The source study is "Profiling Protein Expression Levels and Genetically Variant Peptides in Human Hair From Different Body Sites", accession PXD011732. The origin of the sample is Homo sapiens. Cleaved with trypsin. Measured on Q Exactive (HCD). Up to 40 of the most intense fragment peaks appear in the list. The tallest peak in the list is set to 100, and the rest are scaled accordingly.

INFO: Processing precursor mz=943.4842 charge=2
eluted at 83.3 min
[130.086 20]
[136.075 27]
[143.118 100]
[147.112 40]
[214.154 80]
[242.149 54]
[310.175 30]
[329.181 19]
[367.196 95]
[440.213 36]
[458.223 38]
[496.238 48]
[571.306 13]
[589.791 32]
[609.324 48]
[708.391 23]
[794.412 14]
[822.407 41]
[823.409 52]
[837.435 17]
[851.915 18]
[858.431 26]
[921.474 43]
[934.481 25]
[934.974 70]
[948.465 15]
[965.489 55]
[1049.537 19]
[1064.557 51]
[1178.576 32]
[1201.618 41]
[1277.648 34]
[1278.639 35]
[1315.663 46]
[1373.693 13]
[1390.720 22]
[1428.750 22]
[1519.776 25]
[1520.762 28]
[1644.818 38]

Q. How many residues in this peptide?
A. It has 16 residues.

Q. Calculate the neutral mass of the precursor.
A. The m/z less the proton mass (1.00728), all multiplied by 2, is 1884.954 Da.

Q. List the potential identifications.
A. (cam)-LASELNHVQEVLEGYK - 85% / something else - 15%

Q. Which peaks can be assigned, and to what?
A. 130.09 y1-NH3, 136.08 Imm-Y, 143.12 a1, 147.11 y1, 214.15 a2, 242.15 b2, 310.18 y2, 329.18 b3, 367.20 y3, 440.21 b4-H2O, 458.22 b4, 496.24 y4, 571.31 b5, 589.79 b10 2+, 609.32 y5, 708.39 y6, 794.41 a7, 822.41 b7, 837.44 y7, 858.43 y15 2+, 921.47 b8, 934.48 precursor-H2O 2+, 934.97 precursor-NH3 2+, 948.47 y8-NH3, 965.49 y8, 1049.54 b9, 1064.56 y9, 1178.58 b10, 1201.62 y10, 1277.65 b11, 1315.66 y11, 1373.69 b12-NH3, 1390.72 b12, 1428.75 y12, 1519.78 b13, 1644.82 y14